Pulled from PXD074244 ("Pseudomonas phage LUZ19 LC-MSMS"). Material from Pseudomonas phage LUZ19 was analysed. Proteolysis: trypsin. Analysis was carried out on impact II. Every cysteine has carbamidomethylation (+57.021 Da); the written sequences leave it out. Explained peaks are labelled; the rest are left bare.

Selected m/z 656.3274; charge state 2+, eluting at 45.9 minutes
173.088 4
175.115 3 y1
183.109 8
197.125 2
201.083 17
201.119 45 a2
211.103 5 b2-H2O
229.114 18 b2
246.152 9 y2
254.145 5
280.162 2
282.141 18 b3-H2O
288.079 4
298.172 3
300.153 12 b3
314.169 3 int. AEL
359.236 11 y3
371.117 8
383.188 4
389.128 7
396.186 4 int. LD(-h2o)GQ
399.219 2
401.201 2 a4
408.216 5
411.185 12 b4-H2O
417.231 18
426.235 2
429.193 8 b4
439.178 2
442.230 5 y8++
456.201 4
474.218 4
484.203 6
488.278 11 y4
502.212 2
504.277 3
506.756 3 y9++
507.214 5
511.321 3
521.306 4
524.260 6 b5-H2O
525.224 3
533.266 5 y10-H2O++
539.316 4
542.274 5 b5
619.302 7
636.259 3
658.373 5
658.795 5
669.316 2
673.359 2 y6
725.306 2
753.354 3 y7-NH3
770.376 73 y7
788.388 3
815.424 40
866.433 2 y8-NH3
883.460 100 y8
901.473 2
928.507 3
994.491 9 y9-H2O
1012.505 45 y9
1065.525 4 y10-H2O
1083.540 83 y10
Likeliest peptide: EVAELD(-h2o)GQELAR
Estimated confidence: fairly confident
Mods: dehydration on D6
Chemical formula: C55H90N16O21
Theoretical neutral mass: 1310.6466 Da
Precursor error: -4.9 ppm
Backbone bonds with an ion: 9 of 11
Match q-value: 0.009
Protein match: Major capsid protein (gp32, A9J7B7)
Residues: 113-124
Protein's organism: Pseudomonas phage
Precursor neutral mass: 1310.640 Da
Stretches of unproven order: E1-V2, G7-Q8